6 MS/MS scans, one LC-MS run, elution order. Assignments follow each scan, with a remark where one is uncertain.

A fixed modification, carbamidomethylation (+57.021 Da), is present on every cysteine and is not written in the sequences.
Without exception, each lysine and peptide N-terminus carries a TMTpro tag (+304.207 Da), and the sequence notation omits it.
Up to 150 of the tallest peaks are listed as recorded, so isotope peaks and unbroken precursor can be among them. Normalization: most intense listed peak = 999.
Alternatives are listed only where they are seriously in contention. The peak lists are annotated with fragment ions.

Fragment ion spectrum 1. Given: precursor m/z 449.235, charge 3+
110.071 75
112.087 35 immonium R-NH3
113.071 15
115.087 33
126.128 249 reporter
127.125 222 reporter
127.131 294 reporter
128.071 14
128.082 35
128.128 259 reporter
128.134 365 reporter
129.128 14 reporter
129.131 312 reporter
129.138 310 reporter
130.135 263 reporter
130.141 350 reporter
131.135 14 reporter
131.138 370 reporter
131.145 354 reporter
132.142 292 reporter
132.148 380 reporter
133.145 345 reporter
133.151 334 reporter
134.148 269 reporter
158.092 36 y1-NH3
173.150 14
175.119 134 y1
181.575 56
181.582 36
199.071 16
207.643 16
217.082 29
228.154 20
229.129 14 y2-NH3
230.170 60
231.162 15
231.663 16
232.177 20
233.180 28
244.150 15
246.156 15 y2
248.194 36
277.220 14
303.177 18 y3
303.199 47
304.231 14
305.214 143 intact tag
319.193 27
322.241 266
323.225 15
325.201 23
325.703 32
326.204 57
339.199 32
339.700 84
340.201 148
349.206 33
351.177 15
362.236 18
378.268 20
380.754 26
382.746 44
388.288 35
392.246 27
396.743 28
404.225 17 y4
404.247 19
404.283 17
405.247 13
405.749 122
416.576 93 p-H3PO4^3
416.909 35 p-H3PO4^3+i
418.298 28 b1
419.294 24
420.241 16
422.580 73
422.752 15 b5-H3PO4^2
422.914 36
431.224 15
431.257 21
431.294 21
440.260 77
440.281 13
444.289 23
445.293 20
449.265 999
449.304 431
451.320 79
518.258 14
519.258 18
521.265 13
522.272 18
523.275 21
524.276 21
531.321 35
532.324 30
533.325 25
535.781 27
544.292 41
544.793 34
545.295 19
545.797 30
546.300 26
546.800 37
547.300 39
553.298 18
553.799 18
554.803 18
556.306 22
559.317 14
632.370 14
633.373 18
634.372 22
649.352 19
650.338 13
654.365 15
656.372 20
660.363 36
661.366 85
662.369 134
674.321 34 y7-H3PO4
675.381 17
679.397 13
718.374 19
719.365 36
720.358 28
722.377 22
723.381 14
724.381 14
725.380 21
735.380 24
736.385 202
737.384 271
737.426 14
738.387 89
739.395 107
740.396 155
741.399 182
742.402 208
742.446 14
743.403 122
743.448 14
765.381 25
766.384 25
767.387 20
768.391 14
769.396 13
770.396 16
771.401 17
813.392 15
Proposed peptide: LRSNS(+79.97)TGAR
ID confidence: 80%
Lower-ranked matches: LRS(+79.97)NSTGAR (10%)

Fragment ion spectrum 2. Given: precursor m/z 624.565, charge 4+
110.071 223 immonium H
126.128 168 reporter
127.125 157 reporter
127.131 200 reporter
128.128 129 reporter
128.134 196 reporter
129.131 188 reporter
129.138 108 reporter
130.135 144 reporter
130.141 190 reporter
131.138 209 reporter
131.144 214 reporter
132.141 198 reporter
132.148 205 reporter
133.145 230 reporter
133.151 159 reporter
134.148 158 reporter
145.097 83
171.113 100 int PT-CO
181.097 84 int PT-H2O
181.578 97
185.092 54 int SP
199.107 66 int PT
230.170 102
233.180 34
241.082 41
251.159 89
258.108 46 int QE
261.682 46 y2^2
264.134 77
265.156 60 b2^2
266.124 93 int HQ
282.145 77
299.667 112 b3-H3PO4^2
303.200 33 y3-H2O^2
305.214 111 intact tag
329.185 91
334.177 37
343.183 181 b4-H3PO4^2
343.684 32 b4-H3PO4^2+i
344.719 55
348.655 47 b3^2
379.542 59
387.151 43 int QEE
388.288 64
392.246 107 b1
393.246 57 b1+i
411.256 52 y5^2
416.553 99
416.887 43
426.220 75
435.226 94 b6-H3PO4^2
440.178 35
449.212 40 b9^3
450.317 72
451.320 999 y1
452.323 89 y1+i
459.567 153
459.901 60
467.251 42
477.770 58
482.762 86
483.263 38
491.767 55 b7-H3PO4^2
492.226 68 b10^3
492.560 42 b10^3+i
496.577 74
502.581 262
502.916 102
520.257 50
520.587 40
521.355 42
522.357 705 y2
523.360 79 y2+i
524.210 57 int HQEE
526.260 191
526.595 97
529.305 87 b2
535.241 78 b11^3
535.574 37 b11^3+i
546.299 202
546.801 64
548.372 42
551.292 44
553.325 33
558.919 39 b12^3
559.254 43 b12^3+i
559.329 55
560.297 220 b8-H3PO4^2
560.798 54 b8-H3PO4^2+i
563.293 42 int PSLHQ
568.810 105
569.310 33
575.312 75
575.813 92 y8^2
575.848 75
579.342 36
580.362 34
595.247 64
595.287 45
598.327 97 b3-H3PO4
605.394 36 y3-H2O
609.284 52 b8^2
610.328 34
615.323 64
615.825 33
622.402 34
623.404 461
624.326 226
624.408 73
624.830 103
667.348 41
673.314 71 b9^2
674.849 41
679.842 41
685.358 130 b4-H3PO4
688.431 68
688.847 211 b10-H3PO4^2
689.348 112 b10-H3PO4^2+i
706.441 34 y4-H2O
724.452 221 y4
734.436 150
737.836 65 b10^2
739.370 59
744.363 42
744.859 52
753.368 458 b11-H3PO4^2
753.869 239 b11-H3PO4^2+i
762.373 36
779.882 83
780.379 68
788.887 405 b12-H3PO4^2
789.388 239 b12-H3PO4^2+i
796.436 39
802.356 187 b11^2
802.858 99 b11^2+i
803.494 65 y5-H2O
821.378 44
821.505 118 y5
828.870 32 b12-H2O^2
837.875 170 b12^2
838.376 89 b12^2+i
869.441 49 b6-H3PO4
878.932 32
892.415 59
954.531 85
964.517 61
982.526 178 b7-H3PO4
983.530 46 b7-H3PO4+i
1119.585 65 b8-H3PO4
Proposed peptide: SHS(+79.97)SPSLHQEEAPTTAK
ID confidence: 90%
Lower-ranked matches: SHSS(+79.97)PSLHQEEAPTTAK (5%)
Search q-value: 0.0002

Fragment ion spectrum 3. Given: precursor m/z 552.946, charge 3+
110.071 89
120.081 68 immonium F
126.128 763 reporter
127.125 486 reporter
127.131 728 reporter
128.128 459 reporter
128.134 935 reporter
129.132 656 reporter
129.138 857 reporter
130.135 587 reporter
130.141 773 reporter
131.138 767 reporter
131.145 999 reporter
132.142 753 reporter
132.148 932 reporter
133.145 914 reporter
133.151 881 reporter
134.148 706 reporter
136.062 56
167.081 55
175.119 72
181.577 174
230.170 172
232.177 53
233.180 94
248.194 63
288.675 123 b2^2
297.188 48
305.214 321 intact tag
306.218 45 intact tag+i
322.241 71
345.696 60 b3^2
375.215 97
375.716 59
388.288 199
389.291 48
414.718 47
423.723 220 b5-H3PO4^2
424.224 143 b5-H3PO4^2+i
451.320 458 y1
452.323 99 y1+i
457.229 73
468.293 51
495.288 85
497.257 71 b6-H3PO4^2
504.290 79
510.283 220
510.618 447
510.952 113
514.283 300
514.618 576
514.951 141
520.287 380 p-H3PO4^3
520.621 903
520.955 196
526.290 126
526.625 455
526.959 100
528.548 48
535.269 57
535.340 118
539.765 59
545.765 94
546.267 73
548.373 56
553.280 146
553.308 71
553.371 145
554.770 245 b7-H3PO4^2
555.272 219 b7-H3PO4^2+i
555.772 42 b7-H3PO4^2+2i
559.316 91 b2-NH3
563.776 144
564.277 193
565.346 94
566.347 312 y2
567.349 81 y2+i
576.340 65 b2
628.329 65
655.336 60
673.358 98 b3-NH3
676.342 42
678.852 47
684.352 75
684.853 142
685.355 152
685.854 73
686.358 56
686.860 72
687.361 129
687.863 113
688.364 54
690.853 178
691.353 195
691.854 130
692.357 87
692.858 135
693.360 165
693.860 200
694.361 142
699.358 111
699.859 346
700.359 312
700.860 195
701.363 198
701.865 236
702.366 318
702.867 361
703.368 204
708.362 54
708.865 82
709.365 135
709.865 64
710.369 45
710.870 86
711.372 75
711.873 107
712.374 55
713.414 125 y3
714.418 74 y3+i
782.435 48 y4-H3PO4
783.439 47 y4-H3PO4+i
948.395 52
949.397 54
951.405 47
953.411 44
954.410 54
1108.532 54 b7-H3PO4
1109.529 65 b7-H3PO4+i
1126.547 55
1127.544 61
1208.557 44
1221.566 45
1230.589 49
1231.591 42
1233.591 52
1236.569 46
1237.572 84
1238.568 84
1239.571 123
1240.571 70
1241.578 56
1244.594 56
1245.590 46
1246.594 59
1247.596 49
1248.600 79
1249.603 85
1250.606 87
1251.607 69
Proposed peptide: RDNSS(+79.97)FDK
ID confidence: 80%
Lower-ranked matches: RDNS(+79.97)SFDK (20%)

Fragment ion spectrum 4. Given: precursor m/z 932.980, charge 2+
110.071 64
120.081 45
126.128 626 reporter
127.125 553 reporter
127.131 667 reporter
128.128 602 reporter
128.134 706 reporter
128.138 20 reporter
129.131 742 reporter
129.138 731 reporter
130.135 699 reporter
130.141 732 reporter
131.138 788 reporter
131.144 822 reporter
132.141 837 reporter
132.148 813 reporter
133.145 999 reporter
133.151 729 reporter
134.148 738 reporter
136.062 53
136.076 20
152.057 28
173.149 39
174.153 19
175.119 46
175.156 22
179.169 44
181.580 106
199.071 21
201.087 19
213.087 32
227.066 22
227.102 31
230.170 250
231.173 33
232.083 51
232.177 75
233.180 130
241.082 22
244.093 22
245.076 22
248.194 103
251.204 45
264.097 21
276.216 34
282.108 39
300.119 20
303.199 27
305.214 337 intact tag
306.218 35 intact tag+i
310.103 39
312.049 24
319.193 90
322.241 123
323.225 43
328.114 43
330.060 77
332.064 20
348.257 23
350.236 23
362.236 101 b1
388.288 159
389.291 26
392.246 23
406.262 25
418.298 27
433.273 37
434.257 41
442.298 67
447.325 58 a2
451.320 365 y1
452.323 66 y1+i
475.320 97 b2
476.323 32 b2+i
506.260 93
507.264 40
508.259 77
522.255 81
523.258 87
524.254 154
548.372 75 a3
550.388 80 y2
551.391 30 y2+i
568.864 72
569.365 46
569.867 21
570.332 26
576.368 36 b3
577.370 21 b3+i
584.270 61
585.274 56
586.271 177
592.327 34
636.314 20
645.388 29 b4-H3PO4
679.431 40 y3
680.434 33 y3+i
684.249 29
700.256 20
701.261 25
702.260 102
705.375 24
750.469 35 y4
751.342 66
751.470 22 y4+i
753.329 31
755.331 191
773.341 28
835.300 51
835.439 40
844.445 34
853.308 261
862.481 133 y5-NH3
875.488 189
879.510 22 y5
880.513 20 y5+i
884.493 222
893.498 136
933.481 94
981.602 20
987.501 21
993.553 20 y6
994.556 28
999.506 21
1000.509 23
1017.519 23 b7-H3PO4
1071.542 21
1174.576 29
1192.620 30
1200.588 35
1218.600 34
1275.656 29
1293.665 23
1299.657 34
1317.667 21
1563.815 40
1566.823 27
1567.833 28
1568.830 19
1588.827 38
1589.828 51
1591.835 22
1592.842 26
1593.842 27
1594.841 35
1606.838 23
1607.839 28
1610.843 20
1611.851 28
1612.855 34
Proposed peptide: GITS(+79.97)ENEAEVK
ID confidence: 98%
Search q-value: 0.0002

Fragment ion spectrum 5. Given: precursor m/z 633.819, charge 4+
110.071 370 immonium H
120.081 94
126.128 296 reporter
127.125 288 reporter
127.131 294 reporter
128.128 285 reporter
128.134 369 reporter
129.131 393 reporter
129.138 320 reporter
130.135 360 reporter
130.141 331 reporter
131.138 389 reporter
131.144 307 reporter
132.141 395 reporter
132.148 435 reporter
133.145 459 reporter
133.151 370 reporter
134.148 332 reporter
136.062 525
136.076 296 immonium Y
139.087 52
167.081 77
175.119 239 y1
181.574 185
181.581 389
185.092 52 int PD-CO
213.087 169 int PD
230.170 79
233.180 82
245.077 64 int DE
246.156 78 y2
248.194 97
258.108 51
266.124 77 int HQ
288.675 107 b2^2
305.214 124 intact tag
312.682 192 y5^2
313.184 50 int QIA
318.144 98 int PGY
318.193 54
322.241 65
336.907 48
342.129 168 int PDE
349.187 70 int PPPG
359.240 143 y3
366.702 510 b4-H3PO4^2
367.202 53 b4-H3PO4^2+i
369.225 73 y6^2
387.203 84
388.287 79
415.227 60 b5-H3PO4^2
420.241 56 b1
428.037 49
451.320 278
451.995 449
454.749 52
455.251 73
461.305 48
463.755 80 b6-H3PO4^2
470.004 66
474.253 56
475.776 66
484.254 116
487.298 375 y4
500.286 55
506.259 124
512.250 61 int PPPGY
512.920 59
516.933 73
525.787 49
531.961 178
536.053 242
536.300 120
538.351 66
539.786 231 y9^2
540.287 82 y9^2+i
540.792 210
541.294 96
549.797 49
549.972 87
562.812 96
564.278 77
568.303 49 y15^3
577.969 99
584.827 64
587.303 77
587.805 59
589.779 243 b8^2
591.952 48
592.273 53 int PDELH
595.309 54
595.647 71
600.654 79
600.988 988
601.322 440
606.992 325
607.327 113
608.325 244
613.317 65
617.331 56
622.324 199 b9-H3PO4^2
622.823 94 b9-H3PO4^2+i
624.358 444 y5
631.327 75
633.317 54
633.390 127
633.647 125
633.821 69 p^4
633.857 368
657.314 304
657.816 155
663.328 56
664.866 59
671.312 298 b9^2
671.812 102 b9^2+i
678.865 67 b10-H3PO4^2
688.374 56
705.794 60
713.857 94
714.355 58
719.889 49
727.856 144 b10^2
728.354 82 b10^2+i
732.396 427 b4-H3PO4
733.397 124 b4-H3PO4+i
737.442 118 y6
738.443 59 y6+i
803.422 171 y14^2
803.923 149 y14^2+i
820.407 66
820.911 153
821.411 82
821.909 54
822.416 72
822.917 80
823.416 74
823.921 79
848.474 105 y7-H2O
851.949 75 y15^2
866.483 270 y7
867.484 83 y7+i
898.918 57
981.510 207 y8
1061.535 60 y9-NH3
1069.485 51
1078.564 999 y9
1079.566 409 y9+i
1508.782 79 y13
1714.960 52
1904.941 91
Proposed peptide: DRSS(+79.97)PPPGYIPDELHQIAR
ID confidence: 80%
Lower-ranked matches: DRS(+79.97)SPPPGYIPDELHQIAR (15%)

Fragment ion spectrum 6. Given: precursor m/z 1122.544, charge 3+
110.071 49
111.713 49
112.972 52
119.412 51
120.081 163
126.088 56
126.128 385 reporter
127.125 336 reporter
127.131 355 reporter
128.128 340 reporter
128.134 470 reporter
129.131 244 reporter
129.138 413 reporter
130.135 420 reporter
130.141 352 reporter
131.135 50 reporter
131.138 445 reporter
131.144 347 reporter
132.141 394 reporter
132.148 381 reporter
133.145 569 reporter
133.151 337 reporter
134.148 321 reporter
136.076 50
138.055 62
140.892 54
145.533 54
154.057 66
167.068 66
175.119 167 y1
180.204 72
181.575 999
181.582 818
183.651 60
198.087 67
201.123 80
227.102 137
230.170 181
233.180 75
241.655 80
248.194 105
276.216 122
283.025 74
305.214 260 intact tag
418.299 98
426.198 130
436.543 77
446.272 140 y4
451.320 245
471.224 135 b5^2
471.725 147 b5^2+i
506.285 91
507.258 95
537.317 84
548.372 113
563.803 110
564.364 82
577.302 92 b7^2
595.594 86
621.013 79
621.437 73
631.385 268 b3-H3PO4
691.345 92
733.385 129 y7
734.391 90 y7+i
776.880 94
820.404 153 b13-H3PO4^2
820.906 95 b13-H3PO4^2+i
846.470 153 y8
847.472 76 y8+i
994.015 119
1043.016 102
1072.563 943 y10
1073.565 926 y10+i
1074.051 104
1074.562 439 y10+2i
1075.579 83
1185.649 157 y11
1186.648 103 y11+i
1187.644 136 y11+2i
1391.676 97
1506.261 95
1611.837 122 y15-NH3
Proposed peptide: TRS(+79.97)PDVIS(+79.97)SASTALSQDIPEIASEALSR
ID confidence: 25%
Lower-ranked matches: TRS(+79.97)PDVISS(+79.97)ASTALSQDIPEIASEALSR (25%); TRS(+79.97)PDVISSAS(+79.97)TALSQDIPEIASEALSR (20%); TRS(+79.97)PDVISSAST(+79.97)ALSQDIPEIASEALSR (10%); none of these (20%)

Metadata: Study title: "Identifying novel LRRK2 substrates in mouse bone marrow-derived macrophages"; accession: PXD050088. Species: Mus musculus. Conditions of this sample: material: bone marrow-derived macrophages. The enzyme used for digestion was trypsin. Mass spectrometer Orbitrap Eclipse, fragmentation HCD.